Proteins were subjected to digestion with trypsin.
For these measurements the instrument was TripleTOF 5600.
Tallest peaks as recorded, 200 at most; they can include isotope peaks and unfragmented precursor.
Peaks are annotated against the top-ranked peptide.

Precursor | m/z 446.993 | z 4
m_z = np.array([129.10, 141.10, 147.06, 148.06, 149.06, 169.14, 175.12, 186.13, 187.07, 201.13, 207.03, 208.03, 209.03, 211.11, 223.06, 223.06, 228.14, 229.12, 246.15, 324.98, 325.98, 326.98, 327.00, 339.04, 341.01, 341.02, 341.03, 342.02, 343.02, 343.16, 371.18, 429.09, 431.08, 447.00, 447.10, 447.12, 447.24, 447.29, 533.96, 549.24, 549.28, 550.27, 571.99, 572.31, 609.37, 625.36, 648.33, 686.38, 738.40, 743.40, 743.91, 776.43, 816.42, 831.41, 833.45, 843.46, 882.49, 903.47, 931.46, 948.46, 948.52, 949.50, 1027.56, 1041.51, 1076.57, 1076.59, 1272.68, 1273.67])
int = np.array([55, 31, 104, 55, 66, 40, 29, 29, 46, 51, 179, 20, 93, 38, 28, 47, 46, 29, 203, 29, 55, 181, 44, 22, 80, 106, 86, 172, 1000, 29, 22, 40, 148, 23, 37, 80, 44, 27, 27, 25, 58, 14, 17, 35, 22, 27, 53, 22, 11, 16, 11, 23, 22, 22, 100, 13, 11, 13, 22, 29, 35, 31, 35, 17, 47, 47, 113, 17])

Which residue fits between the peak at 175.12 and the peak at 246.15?
Gap of 71.03 observed, consistent with residue mass 71.04 for alanine (A).

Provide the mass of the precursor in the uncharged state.
Using (m/z − 1.00728) × 4, the mass is 1783.943 Da.

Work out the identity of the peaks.
* 175.12 = y1
* 246.15 = y2
* 648.33 = y6
* 776.43 = y7
* 833.45 = y8
* 948.46 = y9
* 1076.57 = y10
* 1272.68 = y12
* 686.38 = y13²⁺
* 743.40 = y14²⁺
* 187.07 = b2
* 816.42 = y8-NH3

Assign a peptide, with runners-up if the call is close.
* ADLNVPVKDGKVTSDAR, probability 99%

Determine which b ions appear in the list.
b2.